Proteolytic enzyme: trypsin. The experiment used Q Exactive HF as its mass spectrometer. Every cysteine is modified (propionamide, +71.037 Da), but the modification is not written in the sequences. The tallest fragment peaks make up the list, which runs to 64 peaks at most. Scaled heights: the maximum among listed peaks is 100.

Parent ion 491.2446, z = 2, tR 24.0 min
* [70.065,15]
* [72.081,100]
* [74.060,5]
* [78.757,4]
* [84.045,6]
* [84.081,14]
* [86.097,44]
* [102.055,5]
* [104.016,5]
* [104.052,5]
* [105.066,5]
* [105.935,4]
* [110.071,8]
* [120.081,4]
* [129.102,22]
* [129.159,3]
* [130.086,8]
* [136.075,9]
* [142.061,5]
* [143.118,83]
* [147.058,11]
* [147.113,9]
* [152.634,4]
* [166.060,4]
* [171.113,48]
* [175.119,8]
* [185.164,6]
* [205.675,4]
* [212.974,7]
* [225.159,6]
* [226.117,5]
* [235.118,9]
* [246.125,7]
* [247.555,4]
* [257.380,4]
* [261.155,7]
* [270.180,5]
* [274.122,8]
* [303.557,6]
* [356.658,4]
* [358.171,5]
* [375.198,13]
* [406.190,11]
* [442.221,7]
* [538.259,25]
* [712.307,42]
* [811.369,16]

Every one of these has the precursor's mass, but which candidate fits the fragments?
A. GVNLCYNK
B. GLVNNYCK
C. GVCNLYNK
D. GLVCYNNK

Option: D; peptide: GLVCYNNK.

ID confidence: confident
Peak labels:
ion	m/z
immonium V	72.081
immonium K-NH3	84.081
immonium L/I	86.097
y1-H2O	129.102
y1-NH3	130.086
immonium Y	136.075
a2	143.118
y1	147.113
b2	171.113
internal-VC-CO	246.125
y2	261.155
b3	270.180
internal-VC	274.122
y5^2+	356.658
y3-NH3	358.171
y3	375.198
y6^2+	406.190
y4	538.259
y5	712.307
y6	811.369